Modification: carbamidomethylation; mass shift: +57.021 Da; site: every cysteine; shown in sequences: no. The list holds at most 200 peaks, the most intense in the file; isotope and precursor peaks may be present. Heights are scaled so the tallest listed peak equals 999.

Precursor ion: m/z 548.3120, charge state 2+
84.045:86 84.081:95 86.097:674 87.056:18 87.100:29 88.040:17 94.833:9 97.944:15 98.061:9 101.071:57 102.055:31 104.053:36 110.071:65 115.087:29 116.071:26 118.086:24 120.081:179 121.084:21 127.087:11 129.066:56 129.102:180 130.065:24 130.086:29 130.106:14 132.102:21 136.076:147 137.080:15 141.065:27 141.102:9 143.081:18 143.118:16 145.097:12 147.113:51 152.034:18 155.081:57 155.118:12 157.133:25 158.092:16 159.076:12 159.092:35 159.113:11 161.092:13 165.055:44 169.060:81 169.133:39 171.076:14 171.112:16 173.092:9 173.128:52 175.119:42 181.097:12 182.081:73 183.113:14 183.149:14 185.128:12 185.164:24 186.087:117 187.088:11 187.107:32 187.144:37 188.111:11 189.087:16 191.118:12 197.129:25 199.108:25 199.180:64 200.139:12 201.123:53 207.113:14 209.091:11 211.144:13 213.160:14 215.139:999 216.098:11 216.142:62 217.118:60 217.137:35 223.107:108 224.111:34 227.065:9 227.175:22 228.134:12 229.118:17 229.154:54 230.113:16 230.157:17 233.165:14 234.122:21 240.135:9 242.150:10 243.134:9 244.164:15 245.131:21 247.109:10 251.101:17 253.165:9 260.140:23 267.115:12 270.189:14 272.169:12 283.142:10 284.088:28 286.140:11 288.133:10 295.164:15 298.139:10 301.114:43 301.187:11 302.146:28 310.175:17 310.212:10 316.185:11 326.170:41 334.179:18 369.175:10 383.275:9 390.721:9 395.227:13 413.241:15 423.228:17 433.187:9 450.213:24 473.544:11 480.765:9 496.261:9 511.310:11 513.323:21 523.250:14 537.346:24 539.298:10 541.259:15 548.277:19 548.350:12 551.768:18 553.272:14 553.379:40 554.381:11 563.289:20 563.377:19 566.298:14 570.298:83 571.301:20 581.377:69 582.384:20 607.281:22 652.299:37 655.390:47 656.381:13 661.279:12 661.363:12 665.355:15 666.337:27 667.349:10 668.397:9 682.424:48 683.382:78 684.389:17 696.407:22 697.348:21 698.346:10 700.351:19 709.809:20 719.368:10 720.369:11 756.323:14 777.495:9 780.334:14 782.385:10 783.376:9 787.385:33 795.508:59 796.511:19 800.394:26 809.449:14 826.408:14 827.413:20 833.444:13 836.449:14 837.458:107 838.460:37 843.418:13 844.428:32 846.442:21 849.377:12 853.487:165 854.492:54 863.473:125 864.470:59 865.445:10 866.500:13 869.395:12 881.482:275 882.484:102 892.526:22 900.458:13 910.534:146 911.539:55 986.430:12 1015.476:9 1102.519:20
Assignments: 84.045: Imm-Q-NH3, 86.097: Imm-L/I, 87.100: Imm-L/I M+1, 88.040: Imm-D, 101.071: Imm-Q, 118.086: y(1), 158.092: a(2), 169.060: b(2)-NH3, 171.112: int. PT-CO, 181.097: int. PT-H2O, 183.149: int. IP-CO, 186.087: b(2), 197.129: y(2)-H2O, 199.108: int. PT, 201.123: int. DI-CO, 211.144: int. IP, 215.139: y(2), 216.142: y(2) M+1, 229.118: int. DI, 284.088: b(3)-NH3, 301.114: b(3), 316.185: y(3), 383.275: int. IRI, 390.721: b(7)²⁺, 395.227: y(4)-H2O, 413.241: y(4), 480.765: b(9)-H2O²⁺, 553.272: b(5)-NH3, 570.298: b(5), 571.301: b(5) M+1, 655.390: a(6), 682.424: y(6), 683.382: b(6), 684.389: b(6) M+1, 777.495: y(7)-H2O, 795.508: y(7), 796.511: y(7) M+1, 853.487: a(8), 854.492: a(8) M+1, 863.473: b(8)-H2O, 864.470: b(8)-H2O M+1, 881.482: b(8), 882.484: b(8) M+1, 892.526: y(8)-H2O, 910.534: y(8), 911.539: y(8) M+1
Best match: GQDIRIPTPV 99%
Elemental formula: C48H82N14O15 | Theoretical neutral mass: 1094.6084 Da | Mass error: +0.9 ppm | Share of listed intensity explained: 50% | Bond coverage: 8 of 9 | Protein: Creatine kinase U-type, mitochondrial (CKMT1A, P12532) | Position in protein: 403-412 | Species: Homo sapiens | Measured neutral mass: 1094.609 Da | Cleavage: one end was not made by the enzyme | Order not fixed by the main ion series: G1-Q2

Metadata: Sample organism: Homo sapiens. The sample: material: healthy skin; clinical group: healthy volunteer. Digest: trypsin. Which instrument and fragmentation? Q Exactive and HCD.